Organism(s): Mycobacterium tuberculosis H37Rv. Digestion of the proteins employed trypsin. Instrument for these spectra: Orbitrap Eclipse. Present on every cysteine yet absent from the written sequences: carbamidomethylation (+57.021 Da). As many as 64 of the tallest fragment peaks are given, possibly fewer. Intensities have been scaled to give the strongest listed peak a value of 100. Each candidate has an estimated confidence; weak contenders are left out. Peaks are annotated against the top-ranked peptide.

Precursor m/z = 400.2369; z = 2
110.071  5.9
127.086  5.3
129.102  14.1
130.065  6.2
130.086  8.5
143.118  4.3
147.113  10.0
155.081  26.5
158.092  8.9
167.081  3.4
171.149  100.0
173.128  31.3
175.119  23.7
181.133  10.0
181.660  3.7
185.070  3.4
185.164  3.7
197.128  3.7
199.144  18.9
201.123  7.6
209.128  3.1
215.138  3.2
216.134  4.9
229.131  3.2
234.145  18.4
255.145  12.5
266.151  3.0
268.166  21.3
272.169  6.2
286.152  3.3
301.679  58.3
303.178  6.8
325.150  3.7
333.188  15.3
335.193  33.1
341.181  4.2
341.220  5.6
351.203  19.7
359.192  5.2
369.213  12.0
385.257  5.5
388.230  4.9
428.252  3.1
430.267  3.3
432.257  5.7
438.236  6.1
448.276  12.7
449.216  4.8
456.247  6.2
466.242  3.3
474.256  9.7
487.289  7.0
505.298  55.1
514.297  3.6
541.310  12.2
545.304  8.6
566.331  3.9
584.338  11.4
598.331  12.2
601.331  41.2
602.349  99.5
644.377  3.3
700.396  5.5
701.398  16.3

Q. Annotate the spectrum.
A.
| m/z | ion |
|---|---|
| 175.119 | y1 +R |
| 272.169 | y2 +P |
| 385.257 | y3 +L |
| 514.297 | y4 +E |
| 601.331 | y5 +S |
| 700.396 | y6 +V |
| 199.144 | b2 +VV |
| 158.092 | y1-NH3 |
| 255.145 | y2-NH3 |
| 181.133 | b2-H2O |
| 268.166 | b3-H2O |
| 171.149 | a2 |

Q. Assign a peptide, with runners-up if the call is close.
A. VVSELPR, 0.99
Another precursor seems to contribute: VVPGLTSK [z=2] - y1 147.113, y2 234.145, y3 335.193, y4 448.276, y5 505.298, y6 602.349